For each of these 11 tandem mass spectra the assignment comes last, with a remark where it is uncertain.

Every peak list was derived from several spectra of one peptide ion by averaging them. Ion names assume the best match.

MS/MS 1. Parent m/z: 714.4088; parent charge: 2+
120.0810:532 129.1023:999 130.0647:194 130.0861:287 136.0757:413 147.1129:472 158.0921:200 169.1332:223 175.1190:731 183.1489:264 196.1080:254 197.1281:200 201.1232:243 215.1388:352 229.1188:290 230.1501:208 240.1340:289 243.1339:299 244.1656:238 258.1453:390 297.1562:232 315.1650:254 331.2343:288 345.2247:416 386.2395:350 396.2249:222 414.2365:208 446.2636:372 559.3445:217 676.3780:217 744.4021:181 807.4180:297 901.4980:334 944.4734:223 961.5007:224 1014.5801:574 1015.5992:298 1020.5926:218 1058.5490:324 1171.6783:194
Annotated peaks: 147.1129: y1, 331.2343: y3, 446.2636: y4, 559.3445: y5, 901.4980: y8, 1014.5801: y9, 258.1453: b2, 315.1650: b3, 414.2365: b4, 130.0861: y1-NH3, 240.1340: b2-H2O, 297.1562: b3-H2O, 396.2249: b4-H2O, 129.1023: a1, 230.1501: a2, 386.2395: a4, 201.1232: internal LD-CO, 229.1188: internal LD, 1015.5992: y9 M+1
Call: K[+27.9949]TGVLDQVLDALK
Probability: 99%

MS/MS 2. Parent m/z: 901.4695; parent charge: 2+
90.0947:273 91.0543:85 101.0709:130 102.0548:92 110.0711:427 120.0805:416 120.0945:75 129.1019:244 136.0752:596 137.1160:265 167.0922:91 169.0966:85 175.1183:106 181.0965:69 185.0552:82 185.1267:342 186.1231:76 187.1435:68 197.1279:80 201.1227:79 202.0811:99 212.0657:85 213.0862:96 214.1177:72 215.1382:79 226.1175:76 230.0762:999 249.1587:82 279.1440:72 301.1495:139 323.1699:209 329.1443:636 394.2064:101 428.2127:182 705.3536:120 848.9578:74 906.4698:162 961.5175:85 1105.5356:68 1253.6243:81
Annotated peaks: 175.1183: y1, 230.0762: b2, 329.1443: b3, 428.2127: b4, 212.0657: b2-H2O, 202.0811: a2, 301.1495: a3, 102.0548: immonium E, 136.0752: immonium Y
Call: DNVVIYEGELESLR[+10.0083]R
Probability: 90%

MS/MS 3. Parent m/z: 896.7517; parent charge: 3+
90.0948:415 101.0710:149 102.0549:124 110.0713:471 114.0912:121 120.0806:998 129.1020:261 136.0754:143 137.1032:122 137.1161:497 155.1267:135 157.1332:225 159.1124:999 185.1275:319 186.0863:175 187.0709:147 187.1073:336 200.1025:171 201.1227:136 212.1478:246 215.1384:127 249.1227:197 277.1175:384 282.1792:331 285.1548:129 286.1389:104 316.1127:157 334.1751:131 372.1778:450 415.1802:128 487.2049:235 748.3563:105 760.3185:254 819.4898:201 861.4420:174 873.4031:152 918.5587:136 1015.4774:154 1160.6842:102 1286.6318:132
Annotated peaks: 187.1073: b2, 334.1751: b3, 129.1020: y1-H2O, 159.1124: a2, 101.0710: immonium Q, 102.0549: immonium E, 110.0713: immonium H, 120.0806: immonium F
Call: SVFELTQQH[+57.0215]HH[+57.0215]DHLIC[+57.0215]LDC[+57.0215]GK
Probability: 5%
Competing matches: SVFELTQQH[+57.0215]HHDH[+57.0215]LIC[+57.0215]LDC[+57.0215]GK (5%); SVFELTQQHH[+57.0215]H[+57.0215]DHLIC[+57.0215]LDC[+57.0215]GK (5%); SVFELTQQHH[+57.0215]HDH[+57.0215]LIC[+57.0215]LDC[+57.0215]GK (5%)

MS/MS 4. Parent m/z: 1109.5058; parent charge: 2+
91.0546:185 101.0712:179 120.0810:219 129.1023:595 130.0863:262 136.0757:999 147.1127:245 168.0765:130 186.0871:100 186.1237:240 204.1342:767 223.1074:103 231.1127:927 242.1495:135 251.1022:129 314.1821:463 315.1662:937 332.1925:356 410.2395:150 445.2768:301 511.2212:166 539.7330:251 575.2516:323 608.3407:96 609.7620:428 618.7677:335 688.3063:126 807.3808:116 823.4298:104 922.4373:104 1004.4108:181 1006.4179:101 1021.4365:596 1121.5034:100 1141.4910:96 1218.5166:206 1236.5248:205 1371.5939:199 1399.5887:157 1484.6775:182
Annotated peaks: 147.1127: y1, 204.1342: y2, 332.1925: y3, 445.2768: y4, 608.3407: y5, 823.4298: y8, 807.3808: y15 2+, 129.1023: y1-H2O, 130.0863: y1-NH3, 186.1237: y2-H2O, 314.1821: y3-H2O, 315.1662: y3-NH3, 101.0712: immonium Q, 120.0810: immonium F, 136.0757: immonium Y
Call: C[+57.0215]R[+10.0083]FMGRDEFADGASYLQGK
Probability: 90%

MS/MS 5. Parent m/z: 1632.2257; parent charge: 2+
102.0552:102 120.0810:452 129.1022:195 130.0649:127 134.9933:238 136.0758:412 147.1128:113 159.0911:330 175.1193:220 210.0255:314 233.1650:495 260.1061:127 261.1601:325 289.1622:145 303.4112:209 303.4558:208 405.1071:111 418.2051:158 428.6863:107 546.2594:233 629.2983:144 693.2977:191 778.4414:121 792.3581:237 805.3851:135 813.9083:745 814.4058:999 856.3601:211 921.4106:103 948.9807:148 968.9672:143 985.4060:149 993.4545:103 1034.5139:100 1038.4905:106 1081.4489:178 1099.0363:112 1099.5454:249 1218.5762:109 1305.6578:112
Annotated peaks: 175.1193: y1, 289.1622: y2, 418.2051: y3, 546.2594: y4, 693.2977: y5, 856.3601: y6, 985.4060: y7, 261.1601: b2, 629.2983: y5-CH4SO, 792.3581: y6-CH4SO, 921.4106: y7-CH4SO, 233.1650: a2, 102.0552: immonium E, 120.0810: immonium F, 136.0758: immonium Y, 159.0911: immonium W
Call: FLVCEDKTGM[+15.9949]PRPAIDSWDTEYM[+15.9949]QENR
Probability: 75%
Competing matches: FLVCEDKTGMPRPAIDSW[+15.9949]DTEYM[+15.9949]QENR (15%)

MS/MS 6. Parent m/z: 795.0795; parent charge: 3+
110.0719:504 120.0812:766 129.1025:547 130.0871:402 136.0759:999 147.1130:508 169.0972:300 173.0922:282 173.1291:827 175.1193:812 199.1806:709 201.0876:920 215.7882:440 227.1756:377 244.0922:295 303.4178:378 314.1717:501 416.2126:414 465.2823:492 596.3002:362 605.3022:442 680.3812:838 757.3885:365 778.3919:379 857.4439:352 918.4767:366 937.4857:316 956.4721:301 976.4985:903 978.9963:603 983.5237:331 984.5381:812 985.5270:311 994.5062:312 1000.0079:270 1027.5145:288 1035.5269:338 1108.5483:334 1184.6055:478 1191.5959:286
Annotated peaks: 147.1130: y1, 1184.6055: y11, 857.4439: y16 2+, 978.9963: y18 2+, 1035.5269: y19 2+, 201.0876: b2, 314.1717: b3, 757.3885: b7, 129.1025: y1-H2O, 130.0871: y1-NH3, 173.0922: a2, 136.0759: immonium Y
Call: EAILNESISELSGYSSLKSEVK
Probability: 90%

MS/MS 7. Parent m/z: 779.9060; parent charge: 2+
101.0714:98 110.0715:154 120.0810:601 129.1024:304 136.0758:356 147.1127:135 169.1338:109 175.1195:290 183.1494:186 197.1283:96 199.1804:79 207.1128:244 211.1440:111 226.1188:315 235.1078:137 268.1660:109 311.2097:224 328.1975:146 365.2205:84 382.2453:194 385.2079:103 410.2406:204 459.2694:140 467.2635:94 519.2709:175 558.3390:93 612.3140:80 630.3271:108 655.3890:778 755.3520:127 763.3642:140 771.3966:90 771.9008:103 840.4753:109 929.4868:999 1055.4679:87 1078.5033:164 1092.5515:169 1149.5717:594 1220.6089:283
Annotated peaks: 175.1195: y1, 519.2709: y4, 929.4868: y8, 1092.5515: y9, 1149.5717: y10, 1220.6089: y11, 226.1188: b3, 410.2406: b5, 467.2635: b6, 630.3271: b7, 328.1975: y3-NH3, 612.3140: b7-H2O, 101.0714: a2, 382.2453: a5, 771.3966: prec-NH3 2+, 169.1338: internal PV-CO, 183.1494: internal PL-CO, 197.1283: internal PV, 211.1440: internal PL, 268.1660: internal GPL, 136.0758: immonium Y, 771.9008: prec-NH3 2+ M+1
Call: AGPLAGYPVVDM[+43.0058]GIR
Probability: 99%

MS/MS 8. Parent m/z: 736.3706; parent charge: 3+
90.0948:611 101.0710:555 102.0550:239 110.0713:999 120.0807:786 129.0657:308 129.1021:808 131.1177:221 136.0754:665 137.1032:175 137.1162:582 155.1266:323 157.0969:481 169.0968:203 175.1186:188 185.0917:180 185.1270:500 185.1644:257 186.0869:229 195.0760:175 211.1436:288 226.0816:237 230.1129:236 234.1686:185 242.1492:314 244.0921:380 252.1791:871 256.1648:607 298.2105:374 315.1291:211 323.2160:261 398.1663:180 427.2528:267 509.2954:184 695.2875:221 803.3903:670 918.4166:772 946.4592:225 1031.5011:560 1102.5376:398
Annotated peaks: 155.1266: y1, 252.1791: y2, 323.2160: y3, 509.2954: y4, 946.4592: y8, 157.0969: b2, 256.1648: b3, 137.1162: y1-H2O, 234.1686: y2-H2O, 129.1021: a2, 101.0710: immonium Q, 102.0550: immonium E, 110.0713: immonium H, 120.0807: immonium F
Call: VGVLQGTTQETFGNEHWAPK[+8.0142]
Probability: 90%

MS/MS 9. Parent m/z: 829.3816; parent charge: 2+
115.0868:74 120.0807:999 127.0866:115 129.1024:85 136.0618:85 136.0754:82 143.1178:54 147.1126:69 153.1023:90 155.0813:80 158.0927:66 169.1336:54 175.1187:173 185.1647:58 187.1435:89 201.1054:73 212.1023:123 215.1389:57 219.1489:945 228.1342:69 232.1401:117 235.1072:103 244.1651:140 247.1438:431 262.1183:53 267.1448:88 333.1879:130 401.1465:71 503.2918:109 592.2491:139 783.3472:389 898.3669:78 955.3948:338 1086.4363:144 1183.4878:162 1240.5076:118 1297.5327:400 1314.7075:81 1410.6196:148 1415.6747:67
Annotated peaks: 175.1187: y1, 232.1401: y2, 333.1879: y3, 503.2918: y5, 247.1438: b2, 158.0927: y1-NH3, 219.1489: a2, 127.0866: internal GP-CO, 155.0813: internal GP, 187.1435: internal LT-CO, 212.1023: internal GGP, 215.1389: internal LT, 228.1342: internal IGG, 120.0807: immonium F
Call: FVIGGPM[+15.9949]GDC[+162.0528]GLTGR
Probability: 90%

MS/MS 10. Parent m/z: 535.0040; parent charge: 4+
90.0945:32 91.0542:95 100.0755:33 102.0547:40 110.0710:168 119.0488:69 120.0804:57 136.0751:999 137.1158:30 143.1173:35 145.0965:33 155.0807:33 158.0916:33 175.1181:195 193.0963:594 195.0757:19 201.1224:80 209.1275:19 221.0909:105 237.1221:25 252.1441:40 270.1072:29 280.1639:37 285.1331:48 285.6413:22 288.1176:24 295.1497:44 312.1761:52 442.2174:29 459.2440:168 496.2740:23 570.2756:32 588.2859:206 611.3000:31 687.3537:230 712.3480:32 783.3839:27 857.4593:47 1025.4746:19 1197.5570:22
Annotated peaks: 175.1181: y1, 312.1761: y2, 459.2440: y3, 588.2859: y4, 687.3537: y5, 857.4593: y7, 158.0916: y1-NH3, 295.1497: y2-NH3, 442.2174: y3-NH3, 570.2756: y4-H2O, 285.6413: y4-H2O 2+, 102.0547: immonium E, 110.0710: immonium H, 120.0804: immonium F
Call: M[+15.9949]TDIEM[+15.9949]IGIEDGIVEFHR
Probability: 90%

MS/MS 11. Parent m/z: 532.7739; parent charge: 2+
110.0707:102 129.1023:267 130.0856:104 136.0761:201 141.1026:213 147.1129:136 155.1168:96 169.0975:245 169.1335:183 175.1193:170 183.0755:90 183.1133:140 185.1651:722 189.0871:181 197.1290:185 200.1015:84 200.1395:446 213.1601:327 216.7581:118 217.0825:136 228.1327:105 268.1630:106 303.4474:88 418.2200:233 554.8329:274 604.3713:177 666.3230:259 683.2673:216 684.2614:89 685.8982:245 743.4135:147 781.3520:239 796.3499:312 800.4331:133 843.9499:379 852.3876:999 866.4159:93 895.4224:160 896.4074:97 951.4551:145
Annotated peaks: 175.1193: y1, 666.3230: y6, 781.3520: y7, 852.3876: y8, 951.4551: y9, 213.1601: b2, 185.1651: a2
Call: IVADAM[+31.9898]GSLR
Probability: 99%

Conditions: The sample is from Escherichia coli. The peptide ions were fragmented by HCD.